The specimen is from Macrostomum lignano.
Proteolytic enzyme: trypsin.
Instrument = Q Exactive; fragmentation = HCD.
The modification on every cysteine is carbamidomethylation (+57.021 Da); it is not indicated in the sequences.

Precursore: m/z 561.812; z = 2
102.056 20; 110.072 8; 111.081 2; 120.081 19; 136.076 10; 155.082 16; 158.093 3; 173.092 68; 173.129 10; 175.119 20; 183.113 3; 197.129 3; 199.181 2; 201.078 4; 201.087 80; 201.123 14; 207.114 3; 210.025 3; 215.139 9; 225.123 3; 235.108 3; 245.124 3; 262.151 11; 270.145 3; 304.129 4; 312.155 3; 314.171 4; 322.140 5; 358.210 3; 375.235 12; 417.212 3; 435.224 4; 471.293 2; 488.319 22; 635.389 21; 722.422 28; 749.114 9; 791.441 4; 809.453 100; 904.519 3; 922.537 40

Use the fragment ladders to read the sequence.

Precursor m/z 561.812 at 2+ works out to 1121.609 Da neutral mass.

y series, read from the C-terminus, beginning at water plus a proton (19.018):
y1 175.119: +156.101 = R
y2 262.151: +87.032 = S
y3 375.235: +113.084 = L/I
y4 488.319: +113.084 = L/I
y5 635.389: +147.070 = F
y6 722.422: +87.033 = S
y7 809.453: +87.031 = S
y8 922.537: +113.084 = L/I
Step from the last y ion to MH+: 200.08 = perhaps A + E (order unknown)

In the b series, reading runs from the N-terminus and begins at a proton (1.007):
b2 201.087: +200.080 = perhaps A + E (order unknown)
b3 314.171: +113.084 = L/I

Putting the steps together: (200.080 Da)LSSFLLSR. This is not a full sequence. Leu and Ile weigh the same, so both are written L.

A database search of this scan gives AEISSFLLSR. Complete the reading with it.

Gap 200.080 -> AE (200.080)
The whole peptide comes to 1121.608 Da, against 1121.609 measured.

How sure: 0.99
Labelled peaks: 809.453: y7, 201.087: b2, 173.092: a2, 922.537: y8, 722.422: y6, 488.319: y4, 635.389: y5, 175.119: y1, 102.056: E immonium, 120.081: F immonium, 201.123: internal-IS, 375.235: y3, 262.151: y2, 173.129: internal-IS-CO, 322.140: internal-SSF, 435.224: internal-ISSF, 314.171: b3, 304.129: internal-SSF-H2O, 791.441: y7-H2O, 358.210: y3-NH3, 245.124: y2-NH3, 158.093: y1-NH3, 235.108: internal-SF, 207.114: internal-SF-CO, 904.519: y8-H2O, 183.113: internal-IS-H2O, 471.293: y4-NH3